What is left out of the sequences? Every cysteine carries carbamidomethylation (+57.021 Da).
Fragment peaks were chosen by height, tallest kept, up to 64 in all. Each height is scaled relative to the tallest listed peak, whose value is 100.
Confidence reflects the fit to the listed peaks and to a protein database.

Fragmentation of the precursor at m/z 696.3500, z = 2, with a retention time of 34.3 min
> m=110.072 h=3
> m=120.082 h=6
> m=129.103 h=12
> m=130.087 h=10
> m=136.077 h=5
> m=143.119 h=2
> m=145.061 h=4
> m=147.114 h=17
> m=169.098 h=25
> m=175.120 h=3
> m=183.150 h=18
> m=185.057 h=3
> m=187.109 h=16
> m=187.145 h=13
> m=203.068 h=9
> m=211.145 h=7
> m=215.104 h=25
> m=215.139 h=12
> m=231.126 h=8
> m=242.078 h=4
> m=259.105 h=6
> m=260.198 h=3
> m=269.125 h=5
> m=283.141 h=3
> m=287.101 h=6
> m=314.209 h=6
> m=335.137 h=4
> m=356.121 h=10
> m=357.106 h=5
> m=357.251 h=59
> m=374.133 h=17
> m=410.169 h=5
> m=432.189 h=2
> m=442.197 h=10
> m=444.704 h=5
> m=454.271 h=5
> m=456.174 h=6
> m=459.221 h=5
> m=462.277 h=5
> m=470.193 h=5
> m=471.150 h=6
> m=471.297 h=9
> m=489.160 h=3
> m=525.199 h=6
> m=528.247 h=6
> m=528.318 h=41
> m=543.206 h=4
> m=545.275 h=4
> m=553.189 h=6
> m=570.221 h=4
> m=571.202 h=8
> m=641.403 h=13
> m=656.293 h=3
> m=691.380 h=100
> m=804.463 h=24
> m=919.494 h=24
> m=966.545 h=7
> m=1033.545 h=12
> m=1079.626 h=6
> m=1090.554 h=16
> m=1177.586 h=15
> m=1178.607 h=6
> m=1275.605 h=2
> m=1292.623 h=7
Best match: VDSGNDIYGNPIK, firm
Chemical formula: C60H94N16O22; Intensity explained: 71%; Organism: Homo sapiens; Measured neutral mass: 1390.685 Da
Assignments: y6 (691.380), y3 (357.251), y5 (528.318), b2 (215.104), y7 (804.463), y8 (919.494), internal PI-CO (183.150), y1 (147.114), internal DSGN (374.133), a2 (187.109), y10 (1090.554), y11 (1177.586), y9 (1033.545), y1-H2O (129.103), y1-NH3 (130.087), y4 (471.297), internal DS (203.068), b6-NH3 (571.202), internal PI (211.145), y12 (1292.623), b5-NH3 (456.174), internal GND (287.101), internal SGN (259.105), y4-NH3 (454.271), imm. Y (136.077), internal GNP (269.125), internal YGN (335.137), internal SG (145.061), b6-H2O (570.221), y2 (260.198), internal DS-H2O (185.057), internal YGNP (432.189), y12-NH3 (1275.605)

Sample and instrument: The sample originates from Homo sapiens. Precursors were fragmented using HCD.